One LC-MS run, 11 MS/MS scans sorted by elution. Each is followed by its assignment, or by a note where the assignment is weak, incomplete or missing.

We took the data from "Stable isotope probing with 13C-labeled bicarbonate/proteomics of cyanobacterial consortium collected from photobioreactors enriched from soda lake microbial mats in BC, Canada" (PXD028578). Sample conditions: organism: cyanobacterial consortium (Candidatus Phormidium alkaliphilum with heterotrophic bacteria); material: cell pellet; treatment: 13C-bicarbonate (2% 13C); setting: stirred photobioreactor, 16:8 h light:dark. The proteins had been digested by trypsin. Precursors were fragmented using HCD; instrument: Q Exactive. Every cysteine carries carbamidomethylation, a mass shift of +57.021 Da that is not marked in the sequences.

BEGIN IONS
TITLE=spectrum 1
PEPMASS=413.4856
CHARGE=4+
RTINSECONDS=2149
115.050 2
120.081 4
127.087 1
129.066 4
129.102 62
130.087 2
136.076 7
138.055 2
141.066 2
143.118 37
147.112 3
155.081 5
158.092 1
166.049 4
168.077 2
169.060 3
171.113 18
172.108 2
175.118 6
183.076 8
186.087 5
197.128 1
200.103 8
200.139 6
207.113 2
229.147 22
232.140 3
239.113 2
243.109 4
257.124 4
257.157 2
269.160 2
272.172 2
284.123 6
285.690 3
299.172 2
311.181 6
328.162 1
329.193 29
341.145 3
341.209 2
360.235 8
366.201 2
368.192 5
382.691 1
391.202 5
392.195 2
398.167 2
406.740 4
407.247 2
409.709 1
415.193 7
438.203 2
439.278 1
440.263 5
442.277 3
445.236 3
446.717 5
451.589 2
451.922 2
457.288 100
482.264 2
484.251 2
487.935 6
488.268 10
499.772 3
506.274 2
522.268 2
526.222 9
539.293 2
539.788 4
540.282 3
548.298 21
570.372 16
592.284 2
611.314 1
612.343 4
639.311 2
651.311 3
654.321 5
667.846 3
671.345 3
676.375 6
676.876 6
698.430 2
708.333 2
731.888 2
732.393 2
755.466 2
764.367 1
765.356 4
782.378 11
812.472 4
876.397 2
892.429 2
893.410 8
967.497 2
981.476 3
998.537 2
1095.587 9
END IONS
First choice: VAQGAKPGEGGQLPGRK as its M+1 isotope (very high, 99%)
Molecular formula: C70H120N24O22; Calculated monoisotopic mass: 1648.9009 Da; Measured neutral mass: 1649.913 Da (M+1 peak)
Peak annotations:
  115.050 internal GG
  127.087 internal PG-CO
  129.066 internal GA
  129.102 y(1)-H2O
  130.087 y(1)-NH3
  143.118 a(2)
  147.112 y(1)
  155.081 internal PG
  158.092 internal QG-CO
  171.113 b(2)
  172.108 y(3)-NH3²⁺
  186.087 internal QG
  200.103 internal AQ
  200.139 internal AK
  229.147 y(4)²⁺
  243.109 internal GGQ
  257.124 internal AQG
  269.160 b(6)-H2O²⁺
  284.123 internal PGE
  285.690 y(5)²⁺
  299.172 b(3)
  311.181 internal PGR
  328.162 internal AQGA
  341.145 internal PGEG
  341.209 y(6)-NH3²⁺
  360.235 y(3)
  398.167 internal PGEGG
  406.740 y(8)²⁺
  439.278 y(4)-H2O
  440.263 y(4)-NH3
  457.288 y(4)
  499.772 y(10)²⁺
  526.222 internal PGEGGQ
  539.293 y(11)-H2O²⁺
  539.788 y(11)-NH3²⁺
  548.298 y(11)²⁺
  570.372 y(5)
  612.343 y(12)²⁺
  676.375 y(14)²⁺
  676.876 y(14)²⁺ 13C
  698.430 y(6)
  731.888 y(15)-NH3²⁺
  732.393 y(15)-NH3²⁺ 13C
  812.472 y(8)
  998.537 y(10)
  1095.587 y(11)

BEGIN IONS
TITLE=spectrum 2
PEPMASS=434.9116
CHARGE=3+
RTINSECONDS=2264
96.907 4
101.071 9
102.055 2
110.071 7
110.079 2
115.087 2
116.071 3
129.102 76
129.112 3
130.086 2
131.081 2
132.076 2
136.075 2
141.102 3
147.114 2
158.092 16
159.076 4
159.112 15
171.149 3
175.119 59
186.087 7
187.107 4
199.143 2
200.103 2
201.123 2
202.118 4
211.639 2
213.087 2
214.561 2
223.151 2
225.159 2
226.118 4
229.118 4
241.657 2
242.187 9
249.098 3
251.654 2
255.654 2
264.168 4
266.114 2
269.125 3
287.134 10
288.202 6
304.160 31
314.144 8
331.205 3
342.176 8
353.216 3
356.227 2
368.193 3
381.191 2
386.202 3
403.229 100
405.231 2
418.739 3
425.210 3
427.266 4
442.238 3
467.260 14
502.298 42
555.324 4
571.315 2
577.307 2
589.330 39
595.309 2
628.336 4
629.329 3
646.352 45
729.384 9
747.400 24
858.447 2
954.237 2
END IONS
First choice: LKNAQTGSVVER as its M+1 isotope (very high, 98%)
Molecular formula: C54H96N18O19; Calculated monoisotopic mass: 1300.7099 Da; Measured neutral mass: 1301.713 Da (M+1 peak)
Peak annotations:
  101.071 imm. Q
  102.055 imm. E
  129.112 imm. R
  131.081 internal TG-CO
  158.092 y(1)-NH3
  159.076 internal TG
  159.112 internal SV-CO
  171.149 internal VV-CO
  175.119 y(1)
  186.087 internal NA
  187.107 internal SV
  199.143 internal VV
  200.103 internal AQ
  201.123 internal VE-CO
  202.118 y(3)²⁺
  225.159 b(2)-NH3
  229.118 internal VE
  242.187 b(2)
  251.654 y(4)²⁺
  287.134 y(2)-NH3
  304.160 y(2)
  314.144 internal NAQ
  356.227 b(3)
  386.202 y(3)-NH3
  403.229 y(3)
  427.266 b(4)
  442.238 internal KNAQ
  502.298 y(4)
  555.324 b(5)
  571.315 y(5)-H2O
  589.330 y(5)
  628.336 y(6)-H2O
  629.329 y(6)-NH3
  646.352 y(6)
  729.384 y(7)-H2O
  747.400 y(7)

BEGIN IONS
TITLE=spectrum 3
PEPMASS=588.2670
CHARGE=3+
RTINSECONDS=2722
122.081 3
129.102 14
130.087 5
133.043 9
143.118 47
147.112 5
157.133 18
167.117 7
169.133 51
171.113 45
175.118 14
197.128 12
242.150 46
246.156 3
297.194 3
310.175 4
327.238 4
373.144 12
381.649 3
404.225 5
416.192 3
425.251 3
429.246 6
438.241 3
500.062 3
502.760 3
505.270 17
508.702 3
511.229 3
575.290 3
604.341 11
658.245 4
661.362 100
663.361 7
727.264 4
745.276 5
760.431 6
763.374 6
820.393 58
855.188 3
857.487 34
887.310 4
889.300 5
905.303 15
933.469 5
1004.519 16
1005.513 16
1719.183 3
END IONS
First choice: VCHM(+15.99)NSCPVGVTTQR as its M+1 isotope (very high, 99%)
Molecular formula: C69H116N24O24S3; Calculated monoisotopic mass: 1760.7756 Da; Measured neutral mass: 1761.779 Da (M+1 peak)
Peak annotations:
  133.043 imm. C(cam)
  175.118 y(1)
  373.144 b(6)²⁺
  404.225 y(3)
  429.246 y(8)²⁺
  505.270 y(4)
  604.341 y(5)
  658.245 b(5)
  661.362 y(6)
  727.264 b(6)-H2O
  745.276 b(6)
  760.431 y(7)
  857.487 y(8)
  905.303 b(7)

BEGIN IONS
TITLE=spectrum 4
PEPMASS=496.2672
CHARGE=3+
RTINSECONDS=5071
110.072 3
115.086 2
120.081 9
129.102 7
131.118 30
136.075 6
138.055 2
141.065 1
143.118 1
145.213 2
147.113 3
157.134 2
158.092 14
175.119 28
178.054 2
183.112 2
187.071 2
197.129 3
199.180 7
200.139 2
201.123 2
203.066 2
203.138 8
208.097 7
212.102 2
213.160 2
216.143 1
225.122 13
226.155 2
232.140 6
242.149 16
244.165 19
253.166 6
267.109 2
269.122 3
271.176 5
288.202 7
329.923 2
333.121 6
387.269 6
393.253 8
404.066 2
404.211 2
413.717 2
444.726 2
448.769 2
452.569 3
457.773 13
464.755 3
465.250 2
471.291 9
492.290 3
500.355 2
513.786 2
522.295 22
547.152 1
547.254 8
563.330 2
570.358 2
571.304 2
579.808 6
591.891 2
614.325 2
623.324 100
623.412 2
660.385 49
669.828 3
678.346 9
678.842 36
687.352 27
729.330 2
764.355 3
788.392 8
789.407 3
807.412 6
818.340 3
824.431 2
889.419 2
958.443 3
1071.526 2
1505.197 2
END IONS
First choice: unidentified
Measured neutral mass: 1485.780 Da

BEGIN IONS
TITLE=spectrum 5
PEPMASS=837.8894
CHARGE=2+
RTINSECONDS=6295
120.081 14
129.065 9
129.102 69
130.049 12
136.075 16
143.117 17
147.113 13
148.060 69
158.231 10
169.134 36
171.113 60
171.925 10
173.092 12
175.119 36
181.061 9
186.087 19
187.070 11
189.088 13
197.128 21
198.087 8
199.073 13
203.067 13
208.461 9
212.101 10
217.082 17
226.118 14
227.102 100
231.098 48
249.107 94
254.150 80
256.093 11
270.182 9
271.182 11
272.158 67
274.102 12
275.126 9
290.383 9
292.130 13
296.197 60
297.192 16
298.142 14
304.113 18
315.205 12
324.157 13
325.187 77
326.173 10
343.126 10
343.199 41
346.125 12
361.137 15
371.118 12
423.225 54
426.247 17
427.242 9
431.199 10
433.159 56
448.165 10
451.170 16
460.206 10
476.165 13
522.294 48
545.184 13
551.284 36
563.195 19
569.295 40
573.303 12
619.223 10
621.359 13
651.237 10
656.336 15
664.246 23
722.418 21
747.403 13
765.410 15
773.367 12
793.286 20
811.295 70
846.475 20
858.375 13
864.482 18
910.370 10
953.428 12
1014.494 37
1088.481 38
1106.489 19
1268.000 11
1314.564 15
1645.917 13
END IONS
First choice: VATAPEPVVSSGESDTE (very high, 99%)
Molecular formula: C69H111N17O31; Calculated monoisotopic mass: 1673.7632 Da; Measured neutral mass: 1673.764 Da
Peak annotations:
  130.049 y(1)-H2O
  143.117 a(2)
  148.060 y(1)
  169.134 internal PV-CO
  171.113 b(2)
  173.092 internal AT
  187.070 internal GE
  189.088 internal ES-CO
  197.128 internal PV
  199.073 internal ES-H2O
  203.067 internal SD
  217.082 internal ES
  227.102 internal PE
  231.098 y(2)-H2O
  249.107 y(2)
  254.150 b(3)-H2O
  256.093 internal SGE-H2O
  272.158 b(3)
  274.102 internal SGE
  296.197 internal PVV
  298.142 internal APE
  304.113 internal SDT
  315.205 a(4)
  324.157 internal PEP
  325.187 b(4)-H2O
  326.173 internal EPV
  343.199 b(4)
  346.125 y(3)-H2O
  361.137 internal SSGE
  423.225 internal PEPV
  433.159 y(4)-H2O
  451.170 y(4)
  522.294 internal PEPVV
  551.284 b(6)-H2O
  569.295 b(6)
  619.223 y(6)-H2O
  747.403 b(8)-H2O
  765.410 b(8)
  793.286 y(8)-H2O
  811.295 y(8)
  846.475 b(9)-H2O
  864.482 b(9)
  910.370 y(9)
  1088.481 y(11)-H2O
  1106.489 y(11)
  1314.564 y(13)-H2O

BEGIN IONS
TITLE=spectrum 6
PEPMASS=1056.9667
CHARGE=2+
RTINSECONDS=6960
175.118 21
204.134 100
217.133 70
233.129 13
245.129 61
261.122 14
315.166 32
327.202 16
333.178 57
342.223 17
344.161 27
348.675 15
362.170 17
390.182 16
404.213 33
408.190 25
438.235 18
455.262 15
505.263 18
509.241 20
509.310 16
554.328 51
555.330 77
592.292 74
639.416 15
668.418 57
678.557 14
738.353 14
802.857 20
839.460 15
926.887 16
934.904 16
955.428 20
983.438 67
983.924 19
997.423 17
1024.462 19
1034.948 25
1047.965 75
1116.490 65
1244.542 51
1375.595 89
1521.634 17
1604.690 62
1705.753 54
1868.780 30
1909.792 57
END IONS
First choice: none found
Measured neutral mass: 2111.919 Da

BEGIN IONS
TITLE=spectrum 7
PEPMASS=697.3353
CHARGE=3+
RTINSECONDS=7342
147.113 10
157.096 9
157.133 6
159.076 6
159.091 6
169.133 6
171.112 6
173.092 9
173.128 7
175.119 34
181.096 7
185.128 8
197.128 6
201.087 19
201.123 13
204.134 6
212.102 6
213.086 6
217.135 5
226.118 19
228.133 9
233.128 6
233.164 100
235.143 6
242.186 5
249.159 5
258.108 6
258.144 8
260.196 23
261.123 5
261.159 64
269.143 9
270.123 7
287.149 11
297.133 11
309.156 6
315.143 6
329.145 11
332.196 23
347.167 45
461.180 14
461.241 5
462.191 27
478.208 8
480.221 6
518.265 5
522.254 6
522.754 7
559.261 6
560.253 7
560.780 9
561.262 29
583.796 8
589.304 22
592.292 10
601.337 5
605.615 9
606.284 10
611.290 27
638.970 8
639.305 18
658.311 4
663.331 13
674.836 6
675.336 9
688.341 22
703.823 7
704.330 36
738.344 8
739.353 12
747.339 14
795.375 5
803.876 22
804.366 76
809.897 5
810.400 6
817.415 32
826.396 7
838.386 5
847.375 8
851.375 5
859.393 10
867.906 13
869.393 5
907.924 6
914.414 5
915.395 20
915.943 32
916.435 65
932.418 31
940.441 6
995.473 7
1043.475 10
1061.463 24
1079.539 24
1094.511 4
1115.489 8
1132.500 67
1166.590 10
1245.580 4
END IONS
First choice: VGTPQEEIDRLNQEMSSR as its M+1 isotope (very high, 99%)
Molecular formula: C84H141N27O33S; Calculated monoisotopic mass: 2087.9906 Da; Measured neutral mass: 2088.984 Da (M+1 peak)
Peak annotations:
  157.096 b(2)
  175.119 y(1)
  258.144 b(3)
  480.221 y(4)
  560.780 y(9)²⁺
  611.290 y(15)³⁺
  674.836 y(11)²⁺
  675.336 y(11)²⁺ 13C
  739.353 y(12)²⁺
  795.375 y(13)-NH3²⁺
  803.876 y(13)²⁺
  851.375 y(7)
  859.393 y(14)-NH3²⁺
  867.906 y(14)²⁺
  907.924 y(15)-NH3²⁺
  914.414 b(16)²⁺
  916.435 y(15)²⁺
  995.473 y(17)²⁺

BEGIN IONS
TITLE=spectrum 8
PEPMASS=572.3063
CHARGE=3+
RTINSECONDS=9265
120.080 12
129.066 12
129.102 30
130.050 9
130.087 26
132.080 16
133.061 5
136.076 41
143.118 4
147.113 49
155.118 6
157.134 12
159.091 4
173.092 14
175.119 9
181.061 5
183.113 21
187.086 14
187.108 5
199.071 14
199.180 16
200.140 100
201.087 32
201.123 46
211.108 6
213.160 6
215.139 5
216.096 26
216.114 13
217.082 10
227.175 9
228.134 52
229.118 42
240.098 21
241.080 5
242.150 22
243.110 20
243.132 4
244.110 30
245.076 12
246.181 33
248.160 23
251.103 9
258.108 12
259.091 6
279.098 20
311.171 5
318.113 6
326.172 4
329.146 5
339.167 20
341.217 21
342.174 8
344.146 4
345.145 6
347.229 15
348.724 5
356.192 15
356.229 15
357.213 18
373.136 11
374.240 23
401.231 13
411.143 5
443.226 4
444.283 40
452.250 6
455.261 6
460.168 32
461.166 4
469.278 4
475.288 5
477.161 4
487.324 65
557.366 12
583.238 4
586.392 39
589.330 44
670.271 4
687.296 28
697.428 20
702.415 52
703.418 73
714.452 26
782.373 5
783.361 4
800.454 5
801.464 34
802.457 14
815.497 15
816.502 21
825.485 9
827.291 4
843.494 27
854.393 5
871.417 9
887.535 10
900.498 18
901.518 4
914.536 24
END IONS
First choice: NLSQEEIAEQVVQVK as its M+1 isotope (moderate, 75%) or anything else (very low, 25%)
Measured neutral mass: 1713.897 Da (M+1 peak)
Peak annotations:
  129.102 y(1)-H2O
  130.087 y(1)-NH3
  147.113 y(1)
  200.140 a(2)
  211.108 b(2)-NH3
  228.134 b(2)
  246.181 y(2)
  356.229 y(3)-H2O
  357.213 y(3)-NH3
  374.240 y(3)
  443.226 b(4)

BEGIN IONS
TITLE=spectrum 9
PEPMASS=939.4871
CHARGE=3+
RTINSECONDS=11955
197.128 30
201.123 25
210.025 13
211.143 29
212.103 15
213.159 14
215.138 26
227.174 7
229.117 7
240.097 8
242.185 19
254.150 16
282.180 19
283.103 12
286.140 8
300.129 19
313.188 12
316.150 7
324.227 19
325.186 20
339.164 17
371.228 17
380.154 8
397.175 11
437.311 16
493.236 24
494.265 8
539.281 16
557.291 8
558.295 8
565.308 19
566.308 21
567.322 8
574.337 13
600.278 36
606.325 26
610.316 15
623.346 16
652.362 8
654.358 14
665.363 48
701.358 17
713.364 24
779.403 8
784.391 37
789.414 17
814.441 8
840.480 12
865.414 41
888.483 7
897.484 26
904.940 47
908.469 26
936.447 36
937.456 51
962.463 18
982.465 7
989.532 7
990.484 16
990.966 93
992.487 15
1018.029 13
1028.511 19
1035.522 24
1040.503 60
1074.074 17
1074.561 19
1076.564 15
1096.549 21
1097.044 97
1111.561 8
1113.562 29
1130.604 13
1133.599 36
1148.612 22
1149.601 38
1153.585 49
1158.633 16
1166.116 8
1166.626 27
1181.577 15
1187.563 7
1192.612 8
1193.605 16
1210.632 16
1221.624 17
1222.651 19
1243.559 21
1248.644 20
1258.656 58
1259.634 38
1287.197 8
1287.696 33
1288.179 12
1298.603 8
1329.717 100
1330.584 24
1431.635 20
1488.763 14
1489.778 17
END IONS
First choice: ANNPLILVGN(+0.98)GAIRDDASDALTEFATR as its M+1 isotope (high, 85%) or anything else (very low, 15%)
Molecular formula: C120H195N35O43; Calculated monoisotopic mass: 2814.4148 Da; Measured neutral mass: 2815.439 Da (M+1 peak)
Peak annotations:
  283.103 b(3)-NH3
  300.129 b(3)
  324.227 internal PLI
  325.186 internal NPL
  380.154 b(4)-NH3
  397.175 b(4)
  437.311 internal PLIL
  493.236 b(5)-NH3
  494.265 y(4)
  606.325 b(6)-NH3
  623.346 b(6)
  904.940 y(17)²⁺
  908.469 y(8)
  962.463 y(18)²⁺
  982.465 y(19)-NH3²⁺
  989.532 b(10)-H2O
  990.966 y(19)²⁺
  1040.503 y(20)²⁺
  1097.044 b(22)²⁺
  1153.585 y(22)²⁺
  1181.577 y(11)
  1258.656 y(24)²⁺

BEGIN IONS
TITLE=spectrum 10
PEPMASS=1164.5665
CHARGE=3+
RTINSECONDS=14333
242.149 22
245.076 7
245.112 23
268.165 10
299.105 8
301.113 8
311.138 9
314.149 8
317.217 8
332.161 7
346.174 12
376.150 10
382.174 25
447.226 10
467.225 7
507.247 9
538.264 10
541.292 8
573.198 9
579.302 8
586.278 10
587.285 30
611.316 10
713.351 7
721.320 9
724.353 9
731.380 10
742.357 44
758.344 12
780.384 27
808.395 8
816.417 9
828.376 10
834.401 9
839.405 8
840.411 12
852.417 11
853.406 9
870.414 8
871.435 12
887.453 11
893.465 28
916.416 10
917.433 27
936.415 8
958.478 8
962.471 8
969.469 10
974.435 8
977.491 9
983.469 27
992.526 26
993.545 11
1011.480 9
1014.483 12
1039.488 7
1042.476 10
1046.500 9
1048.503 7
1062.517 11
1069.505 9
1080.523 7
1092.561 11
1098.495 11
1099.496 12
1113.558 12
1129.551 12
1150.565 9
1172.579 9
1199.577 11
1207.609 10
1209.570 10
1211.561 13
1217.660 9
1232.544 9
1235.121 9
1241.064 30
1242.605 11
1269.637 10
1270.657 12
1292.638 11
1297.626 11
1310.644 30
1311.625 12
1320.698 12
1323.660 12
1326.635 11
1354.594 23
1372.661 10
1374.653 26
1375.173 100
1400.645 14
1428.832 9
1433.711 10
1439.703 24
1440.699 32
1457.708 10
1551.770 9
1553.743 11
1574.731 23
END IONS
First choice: TKYFAMPPMTAEEALEQLQLVDHDFYVFR as its M+2 isotope (low, 45%) or TKYFAMPPMTAEEALEQLQ(+0.98)LVDHDFYVFR as its M+1 isotope (very low, 35%) or TKYFAMPPMTAEEALEQ(+0.98)LQLVDHDFYVFR as its M+1 isotope (very low, 10%)
Measured neutral mass: 3490.678 Da (M+2 peak)
Peak annotations for the first candidate:
  611.316 b(5)
  724.353 b(6)-H2O
  731.380 y(5)
  742.357 b(6)
  839.405 b(7)
  840.411 b(7) 13C
  983.469 y(7)
  1098.495 y(8)
  1099.496 y(8) 13C
  1292.638 y(10)-H2O
  1310.644 y(10)
  1374.653 y(23)²⁺
  1551.770 y(12)

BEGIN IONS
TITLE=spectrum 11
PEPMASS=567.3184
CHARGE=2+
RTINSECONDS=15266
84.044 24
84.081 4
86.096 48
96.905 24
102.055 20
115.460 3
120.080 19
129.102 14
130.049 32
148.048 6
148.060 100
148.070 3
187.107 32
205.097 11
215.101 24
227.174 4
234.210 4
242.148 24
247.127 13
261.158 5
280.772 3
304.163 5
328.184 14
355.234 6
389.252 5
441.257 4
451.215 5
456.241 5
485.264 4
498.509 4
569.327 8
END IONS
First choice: DVLQLLFGVE as its M+1 isotope (very high, 99%)
Molecular formula: C53H85N11O16; Calculated monoisotopic mass: 1131.6176 Da; Measured neutral mass: 1132.622 Da (M+1 peak)
Peak annotations:
  84.044 imm. E-H2O
  86.096 imm. L/I
  102.055 imm. E
  120.080 imm. F
  130.049 y(1)-H2O
  148.060 y(1)
  187.107 a(2)
  205.097 internal FG
  215.101 b(2)
  227.174 internal LL
  242.148 internal LQ
  247.127 y(2)
  261.158 internal LF
  304.163 internal FGV
  328.184 b(3)
  355.234 internal LQL
  451.215 y(4)
  456.241 b(4)
  569.327 b(5)